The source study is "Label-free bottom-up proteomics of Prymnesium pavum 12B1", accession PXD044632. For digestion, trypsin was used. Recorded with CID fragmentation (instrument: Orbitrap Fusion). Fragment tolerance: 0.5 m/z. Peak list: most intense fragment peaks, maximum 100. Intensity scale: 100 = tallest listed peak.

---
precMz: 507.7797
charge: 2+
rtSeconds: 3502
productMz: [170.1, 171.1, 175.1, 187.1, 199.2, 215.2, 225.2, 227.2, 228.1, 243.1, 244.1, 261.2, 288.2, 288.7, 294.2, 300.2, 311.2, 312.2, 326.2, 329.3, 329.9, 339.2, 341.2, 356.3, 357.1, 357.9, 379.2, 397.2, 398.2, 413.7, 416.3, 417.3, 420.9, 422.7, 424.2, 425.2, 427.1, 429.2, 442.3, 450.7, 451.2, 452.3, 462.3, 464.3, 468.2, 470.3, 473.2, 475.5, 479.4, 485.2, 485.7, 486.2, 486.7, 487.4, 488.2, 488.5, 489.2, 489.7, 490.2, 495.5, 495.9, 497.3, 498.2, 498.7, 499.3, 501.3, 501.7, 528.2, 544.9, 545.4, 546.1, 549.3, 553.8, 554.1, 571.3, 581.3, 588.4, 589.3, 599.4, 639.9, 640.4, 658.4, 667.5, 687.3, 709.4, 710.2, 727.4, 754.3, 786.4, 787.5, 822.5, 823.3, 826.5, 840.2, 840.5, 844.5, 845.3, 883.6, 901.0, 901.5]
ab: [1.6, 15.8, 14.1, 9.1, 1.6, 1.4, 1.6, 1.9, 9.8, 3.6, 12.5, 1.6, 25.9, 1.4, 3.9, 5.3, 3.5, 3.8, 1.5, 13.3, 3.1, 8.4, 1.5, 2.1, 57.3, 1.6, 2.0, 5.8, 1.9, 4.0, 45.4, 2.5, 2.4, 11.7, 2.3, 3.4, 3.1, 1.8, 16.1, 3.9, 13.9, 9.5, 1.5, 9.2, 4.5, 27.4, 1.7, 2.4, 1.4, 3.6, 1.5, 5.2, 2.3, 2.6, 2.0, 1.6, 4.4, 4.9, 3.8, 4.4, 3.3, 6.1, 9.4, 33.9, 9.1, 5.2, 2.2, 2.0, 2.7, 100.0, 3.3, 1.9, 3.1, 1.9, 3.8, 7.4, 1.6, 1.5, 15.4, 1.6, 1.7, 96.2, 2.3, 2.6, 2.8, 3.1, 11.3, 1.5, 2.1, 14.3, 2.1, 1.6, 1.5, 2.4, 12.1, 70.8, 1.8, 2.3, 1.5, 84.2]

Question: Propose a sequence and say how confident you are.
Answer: IGGELEQLR (high)

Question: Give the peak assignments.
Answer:
- 171.1: b2
- 175.1: y1
- 228.1: b3
- 288.2: y2
- 339.2: b4-H2O
- 357.1: b4
- 416.3: y3
- 417.3: y3 iso1
- 422.7: y7^2
- 442.3: a5 or y8-H2O^2
- 451.2: y8^2
- 470.3: b5
- 498.7: p-H2O^2
- 545.4: y4
- 571.3: a6
- 581.3: b6-H2O
- 599.4: b6
- 658.4: y5
- 709.4: b7-H2O
- 727.4: b7
- 787.5: y6
- 822.5: b8-H2O
- 840.5: b8
- 844.5: y7
- 845.3: y7 iso1
- 883.6: y8-H2O
- 901.5: y8

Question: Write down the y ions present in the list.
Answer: y1, y2, y3, y4, y5, y6, y7 and y8.

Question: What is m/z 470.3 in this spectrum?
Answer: m/z 470.3 is assigned as b5, that is, the first 5 residues (IGGEL), charge 1+.

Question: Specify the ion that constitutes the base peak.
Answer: Peak at m/z 545.4, assigned y4: the last 4 residues (EQLR), charge 1+.